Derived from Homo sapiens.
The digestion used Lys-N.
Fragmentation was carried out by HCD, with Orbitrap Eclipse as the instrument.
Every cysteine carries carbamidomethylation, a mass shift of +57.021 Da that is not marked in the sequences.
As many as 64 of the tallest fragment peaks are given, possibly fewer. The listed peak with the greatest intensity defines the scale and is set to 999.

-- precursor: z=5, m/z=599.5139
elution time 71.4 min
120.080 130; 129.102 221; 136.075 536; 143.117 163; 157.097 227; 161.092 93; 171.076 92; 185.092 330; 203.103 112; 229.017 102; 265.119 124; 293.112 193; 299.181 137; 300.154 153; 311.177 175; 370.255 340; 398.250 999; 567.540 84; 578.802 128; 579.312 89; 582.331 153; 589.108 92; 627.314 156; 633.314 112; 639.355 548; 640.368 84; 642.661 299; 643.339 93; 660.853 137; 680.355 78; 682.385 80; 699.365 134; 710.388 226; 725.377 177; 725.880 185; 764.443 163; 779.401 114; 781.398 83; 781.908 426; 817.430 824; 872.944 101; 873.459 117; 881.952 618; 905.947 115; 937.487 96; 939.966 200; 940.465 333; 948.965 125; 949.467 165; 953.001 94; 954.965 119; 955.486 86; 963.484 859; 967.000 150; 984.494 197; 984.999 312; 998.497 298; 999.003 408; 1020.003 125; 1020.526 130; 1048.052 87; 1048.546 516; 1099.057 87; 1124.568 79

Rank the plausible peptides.
- RAAVPSGASTGIYEALELRDGDKQRYLG (0.99)

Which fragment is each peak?
136.08: immonium Y | 157.10: int(PS-28) | 185.09: int(PS) | 265.12: int(YE-28) | 293.11: int(YE) | 299.18: b(3) | 311.18: b(7)-18(2+) | 370.26: a(4) | 398.25: b(4) | 582.33: b(6) | 639.36: b(7) | 642.66: y(16)(3+) | 660.85: y(11)(2+) | 680.36: y(17)(3+) | 699.37: y(18)(3+) | 710.39: b(8) | 725.38: y(12)(2+) | 725.88: y(12)(2+) 13C | 764.44: y(6) | 779.40: b(9)-18 | 781.91: y(13)(2+) | 817.43: y(14)(2+) | 872.94: y(15)-18(2+) | 873.46: y(15)-17(2+) | 881.95: y(15)(2+) | 937.49: b(11)-18 | 954.97: y(16)-17(2+) | 955.49: b(11) | 963.48: y(16)(2+) | 1020.53: b(20)-18(2+) | 1048.55: y(18)(2+) | 1099.06: y(19)(2+)

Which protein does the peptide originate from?
Gamma-enolase (ENO2, P09104), residues 32 to 59.

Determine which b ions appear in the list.
b3, b4, b6, b7, b8 and b11.